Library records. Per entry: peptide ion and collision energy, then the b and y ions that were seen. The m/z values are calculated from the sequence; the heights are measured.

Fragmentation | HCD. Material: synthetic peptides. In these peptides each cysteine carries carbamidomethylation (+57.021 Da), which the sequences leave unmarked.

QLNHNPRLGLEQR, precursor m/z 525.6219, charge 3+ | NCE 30
#1 175.119 | 81 y1
#2 242.150 | 50 b2
#3 303.178 | 332 y2
#4 356.193 | 7 b3
#5 430.728 | 11 b7++
#6 432.220 | 29 y3
#7 436.259 | 8 y7++
#8 484.785 | 505 y8++
#9 493.252 | 22 b4
#10 541.807 | 494 y9++
#11 602.326 | 69 y5
#12 607.295 | 19 b5
#13 610.336 | 395 y10++
#14 636.844 | 28 b11++
#15 667.358 | 999 y11++
#16 700.873 | 27 b12++
#17 715.410 | 79 y6
#18 723.900 | 182 y12++

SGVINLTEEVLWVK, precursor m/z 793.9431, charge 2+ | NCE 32
#1 145.061 | 38 b2
#2 147.113 | 168 y1
#3 244.129 | 999 b3
#4 246.181 | 198 y2
#5 357.213 | 132 b4
#6 432.261 | 439 y3
#7 471.256 | 141 b5
#8 545.345 | 310 y4
#9 584.340 | 113 b6
#10 644.413 | 127 y5
#11 685.388 | 49 b7
#12 773.456 | 136 y6
#13 814.430 | 11 b8
#14 902.498 | 265 y7
#15 943.473 | 29 b9
#16 1003.546 | 773 y8
#17 1042.542 | 23 b10
#18 1116.630 | 311 y9
#19 1155.626 | 12 b11
#20 1230.673 | 571 y10
#21 1343.757 | 151 y11

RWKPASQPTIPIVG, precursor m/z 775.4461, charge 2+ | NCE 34
#1 175.108 | 306 y2
#2 385.245 | 812 y4
#3 427.735 | 212 b7++
#4 471.283 | 252 b3
#5 476.262 | 146 b8++
#6 526.785 | 313 b9++
#7 583.327 | 275 b10++
#8 631.854 | 257 b11++
#9 639.373 | 141 b5
#10 854.463 | 566 b7
#11 951.516 | 189 b8
#12 1052.564 | 155 b9
#13 1165.648 | 999 b10

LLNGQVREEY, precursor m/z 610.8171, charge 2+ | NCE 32
#1 182.081 | 87 y1
#2 227.175 | 217 b2
#3 311.124 | 3 y2
#4 341.218 | 28 b3
#5 398.240 | 13 b4
#6 412.201 | 2 y6++
#7 440.166 | 2 y3
#8 440.712 | 1 y7++
#9 520.280 | 5 b9++
#10 526.298 | 5 b5
#11 554.275 | 5 y9++
#12 596.267 | 145 y4
#13 695.336 | 174 y5
#14 781.468 | 15 b7
#15 823.394 | 75 y6
#16 880.416 | 356 y7
#17 910.510 | 13 b8
#18 994.459 | 999 y8
#19 1039.553 | 21 b9
#20 1107.543 | 138 y9

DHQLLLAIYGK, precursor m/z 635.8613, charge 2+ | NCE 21
#1 147.113 | 36 y1
#2 204.134 | 180 y2
#3 253.093 | 999 b2
#4 367.198 | 291 y3
#5 381.152 | 383 b3
#6 452.766 | 16 b8++
#7 480.282 | 125 y4
#8 494.236 | 257 b4
#9 509.818 | 26 y9++
#10 551.319 | 196 y5
#11 562.809 | 13 b10++
#12 578.348 | 531 y10++
#13 607.320 | 265 b5
#14 664.403 | 236 y6
#15 720.404 | 160 b6
#16 777.487 | 337 y7
#17 791.441 | 189 b7
#18 890.571 | 451 y8
#19 904.525 | 220 b8
#20 1018.630 | 687 y9
#21 1067.588 | 87 b9
#22 1124.610 | 40 b10

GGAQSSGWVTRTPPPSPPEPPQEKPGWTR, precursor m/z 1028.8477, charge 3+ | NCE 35
#1 175.119 | 130 y1
#2 186.087 | 142 b3
#3 276.167 | 44 y2
#4 314.146 | 43 b4
#5 401.178 | 42 b5
#6 462.246 | 36 y3
#7 519.267 | 37 y4
#8 549.788 | 407 y9++
#9 598.315 | 892 y10++
#10 616.320 | 610 y5
#11 643.318 | 25 b13++
#12 691.844 | 46 b14++
#13 711.362 | 35 y12++
#14 731.311 | 31 b8
#15 744.415 | 371 y6
#16 759.889 | 399 y13++
#17 783.887 | 21 b16++
#18 830.379 | 31 b9
#19 873.458 | 162 y7
#20 900.457 | 60 y16++
#21 948.984 | 32 y17++
#22 1001.516 | 89 y8
#23 1087.528 | 122 b11
#24 1098.569 | 394 y9
#25 1128.082 | 54 y20++
#26 1177.616 | 88 y21++
#27 1188.576 | 135 b12
#28 1195.622 | 999 y10
#29 1299.167 | 32 y23++
#30 1324.664 | 94 y11
#31 1342.683 | 42 y24++
#32 1382.681 | 23 b14
#33 1386.199 | 50 y25++
#34 1421.717 | 283 y12
#35 1518.770 | 151 y13
#36 1566.766 | 147 b16
#37 1605.802 | 52 y14
#38 1702.855 | 80 y15
#39 1799.907 | 37 y16
#40 1896.960 | 36 y17

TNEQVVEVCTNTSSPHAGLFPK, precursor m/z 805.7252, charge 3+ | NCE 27
#1 147.113 | 474 y1
#2 216.098 | 516 b2
#3 244.166 | 603 y2
#4 345.140 | 469 b3
#5 391.234 | 167 y3
#6 473.199 | 374 b4
#7 561.340 | 220 y5
#8 571.304 | 191 y11++
#9 572.267 | 270 b5
#10 632.377 | 233 y6
#11 758.864 | 761 y14++
#12 808.398 | 426 y15++
#13 866.488 | 415 y8
#14 872.920 | 750 y16++
#15 922.454 | 999 y17++
#16 971.988 | 926 y18++
#17 1036.017 | 202 y19++
#18 1040.552 | 152 y10
#19 1059.478 | 285 b9
#20 1100.539 | 216 y20++
#21 1141.600 | 231 y11
#22 1255.643 | 192 y12
#23 1356.691 | 166 y13

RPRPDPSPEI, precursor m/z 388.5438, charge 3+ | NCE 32
#1 132.102 | 255 y1
#2 311.675 | 999 b5++
#3 360.201 | 68 b6++
#4 403.717 | 577 b7++
#5 410.262 | 11 b3
#6 452.243 | 28 b8++
#7 507.315 | 8 b4
#8 516.765 | 153 b9++
#9 622.342 | 100 b5
#10 719.395 | 13 b6

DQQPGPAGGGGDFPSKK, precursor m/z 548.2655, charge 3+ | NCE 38
#1 147.113 | 145 y1
#2 230.150 | 36 y4++
#3 244.093 | 999 b2
#4 275.208 | 168 y2
#5 303.684 | 26 y5++
#6 361.198 | 10 y6++
#7 362.240 | 128 y3
#8 372.151 | 222 b3
#9 389.708 | 22 y7++
#10 418.219 | 45 y8++
#11 446.730 | 40 y9++
#12 459.293 | 856 y4
#13 469.204 | 7 b4
#14 475.241 | 80 y10++
#15 510.759 | 57 y11++
#16 526.226 | 86 b5
#17 559.285 | 387 y12++
#18 587.796 | 223 y13++
#19 606.361 | 500 y5
#20 636.323 | 274 y14++
#21 721.388 | 55 y6
#22 778.409 | 66 y7
#23 835.431 | 169 y8
#24 892.452 | 259 y9
#25 949.474 | 658 y10
#26 1020.511 | 342 y11
#27 1117.564 | 83 y12
#28 1174.585 | 168 y13